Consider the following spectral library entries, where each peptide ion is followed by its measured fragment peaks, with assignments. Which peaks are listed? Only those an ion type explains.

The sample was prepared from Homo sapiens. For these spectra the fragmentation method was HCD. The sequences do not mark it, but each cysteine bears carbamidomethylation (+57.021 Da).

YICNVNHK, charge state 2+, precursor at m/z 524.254
110.072 [20] "immonium H"
129.103 [34] "y1-H2O"
130.087 [11] "y1-NH3"
133.043 [12] "immonium C(cam)"
136.076 [100] "immonium Y"
147.113 [21] "y1"
249.160 [70] "a2"
252.110 [4] "int. NH"
266.162 [4] "y2-H2O"
277.155 [8] "b2"
284.172 [12] "y2"
386.181 [8] "y6++"
398.215 [14] "y3"
611.321 [20] "y5"
754.334 [17] "y6-NH3"
771.356 [69] "y6"
884.441 [9] "y7"
Confidence in the match: 90%